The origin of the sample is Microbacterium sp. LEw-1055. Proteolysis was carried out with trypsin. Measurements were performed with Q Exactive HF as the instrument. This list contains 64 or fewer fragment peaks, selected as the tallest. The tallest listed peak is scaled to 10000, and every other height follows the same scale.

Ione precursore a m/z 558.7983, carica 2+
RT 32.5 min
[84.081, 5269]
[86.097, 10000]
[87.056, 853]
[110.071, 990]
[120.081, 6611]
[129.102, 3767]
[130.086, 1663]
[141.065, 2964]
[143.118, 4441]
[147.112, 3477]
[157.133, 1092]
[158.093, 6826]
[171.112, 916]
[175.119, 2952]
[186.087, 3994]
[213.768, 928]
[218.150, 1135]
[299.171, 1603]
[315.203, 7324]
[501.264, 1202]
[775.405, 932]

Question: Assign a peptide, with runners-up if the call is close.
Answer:
1. NALESSSLPAK, near certain, 99%

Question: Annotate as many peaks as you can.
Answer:
147.112 → y1
218.150 → y2
315.203 → y3
186.087 → b2
299.171 → b3
129.102 → y1-H2O
130.086 → y1-NH3
87.056 → a1
158.093 → a2
84.081 → immonium K-NH3
86.097 → immonium L/I